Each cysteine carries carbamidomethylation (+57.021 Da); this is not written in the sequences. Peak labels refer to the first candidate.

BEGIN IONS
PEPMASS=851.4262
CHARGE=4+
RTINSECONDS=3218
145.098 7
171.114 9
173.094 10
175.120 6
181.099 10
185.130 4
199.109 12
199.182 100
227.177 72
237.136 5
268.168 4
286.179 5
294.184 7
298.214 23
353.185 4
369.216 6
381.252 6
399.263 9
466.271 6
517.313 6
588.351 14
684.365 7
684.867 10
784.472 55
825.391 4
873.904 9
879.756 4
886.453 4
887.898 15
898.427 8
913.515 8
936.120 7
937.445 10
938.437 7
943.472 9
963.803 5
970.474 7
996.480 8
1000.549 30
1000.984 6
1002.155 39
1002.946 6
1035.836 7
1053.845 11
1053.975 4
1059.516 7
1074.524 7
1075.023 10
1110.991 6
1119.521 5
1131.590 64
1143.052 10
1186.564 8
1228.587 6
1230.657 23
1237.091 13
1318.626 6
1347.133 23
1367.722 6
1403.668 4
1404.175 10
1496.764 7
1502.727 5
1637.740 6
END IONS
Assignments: y1 = 175.120, y5 = 517.313, y6 = 588.351, y8 = 784.472, y9 = 913.515, y10 = 1000.549, y11 = 1131.590, y12 = 1230.657, y13 = 1367.722, y13^2 = 684.365, y14 = 1496.764, y16^2 = 886.453, y17^2 = 943.472, y18^2 = 1000.984, y19^2 = 1074.524, y20^2 = 1143.052, y21^2 = 1186.564, y22^2 = 1237.091, y23^2 = 1318.626, y24^2 = 1347.133, y24^3 = 898.427, y25^2 = 1403.668, y25^3 = 936.120, y27^2 = 1502.727, y27^3 = 1002.155, y28^3 = 1035.836, y29^3 = 1059.516, b2 = 227.177, b3 = 298.214, b4 = 399.263, y22-NH3^2 = 1228.587, b4-H2O = 381.252, a2 = 199.182, int. AT-CO = 145.098, int. LG = 171.114, int. AT = 173.094, int. TP-H2O = 181.099, int. LA = 185.130, int. TP = 199.109, int. HV = 237.136, int. PVA = 268.168, int. LAT = 286.179, int. PTLG = 369.216, y13^2 13C = 684.867, y19^2 13C = 1075.023, y25^2 13C = 1404.175
Sequence: LLATPTLGYTSHFDNFQEHVMSEPVAGVVSR
Confidence: 99%
Modifications: none; Chemical formula: C152H232N40O47S; Theoretical neutral mass: 3401.6714 Da; Precursor error: +1.3 ppm; Intensity explained: 85%; Bond coverage: 23 of 30; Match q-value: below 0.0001; Organism: Trichoplusia ni; Measured neutral mass: 3401.676 Da; Order taken from the database: P5-T6, F16-Q17, P24-V25, G27-S30

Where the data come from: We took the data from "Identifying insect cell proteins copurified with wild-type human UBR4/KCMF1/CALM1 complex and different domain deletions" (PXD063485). Species sampled: Trichoplusia ni. Complexes overexpressed in High Five cells, purified by HisTrap and size-exclusion chromatography; in-solution urea denaturation, DTT/IAA, digestion with trypsin, LysC or AspN (semi-specific N-terminal search); Orbitrap Exploris 480. The sample: strain: High Five cells; material: purified recombinant human UBR4/KCMF1/CALM1 complex with copurified insect proteins; extract: HisTrap affinity and size-exclusion purification. Digestion of the proteins employed trypsin. Instrument: Orbitrap Exploris 480 (fragmentation by HCD).